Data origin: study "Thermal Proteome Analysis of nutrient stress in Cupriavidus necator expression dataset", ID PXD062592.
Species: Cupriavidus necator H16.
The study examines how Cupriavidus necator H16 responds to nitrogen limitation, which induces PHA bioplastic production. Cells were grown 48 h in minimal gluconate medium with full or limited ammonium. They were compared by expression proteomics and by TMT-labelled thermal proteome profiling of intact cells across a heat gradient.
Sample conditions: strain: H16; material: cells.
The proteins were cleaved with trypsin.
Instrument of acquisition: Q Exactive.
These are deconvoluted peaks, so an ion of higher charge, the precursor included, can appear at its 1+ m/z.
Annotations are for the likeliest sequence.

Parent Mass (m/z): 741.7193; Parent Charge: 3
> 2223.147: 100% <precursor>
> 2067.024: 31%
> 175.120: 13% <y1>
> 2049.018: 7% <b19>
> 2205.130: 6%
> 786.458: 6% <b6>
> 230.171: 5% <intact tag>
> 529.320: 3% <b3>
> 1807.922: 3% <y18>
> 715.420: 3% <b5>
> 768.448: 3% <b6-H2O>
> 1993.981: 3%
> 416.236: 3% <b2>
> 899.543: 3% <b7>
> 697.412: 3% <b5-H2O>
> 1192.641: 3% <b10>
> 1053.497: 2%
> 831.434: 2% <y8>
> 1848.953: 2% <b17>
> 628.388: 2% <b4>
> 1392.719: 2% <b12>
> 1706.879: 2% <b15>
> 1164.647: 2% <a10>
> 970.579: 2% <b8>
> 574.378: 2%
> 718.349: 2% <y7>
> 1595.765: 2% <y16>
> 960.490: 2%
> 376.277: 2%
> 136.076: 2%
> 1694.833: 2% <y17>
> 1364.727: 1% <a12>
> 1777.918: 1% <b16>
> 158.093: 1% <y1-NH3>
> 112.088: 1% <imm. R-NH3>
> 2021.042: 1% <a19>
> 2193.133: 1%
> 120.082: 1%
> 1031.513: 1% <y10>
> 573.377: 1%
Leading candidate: [TMT6plex]-GELVSAIAAEAELSNAAAER with a sodium ion in place of a proton (+21.982 Da); the site is not settled
ID confidence: probable
Precursor neutral mass: 2222.136 Da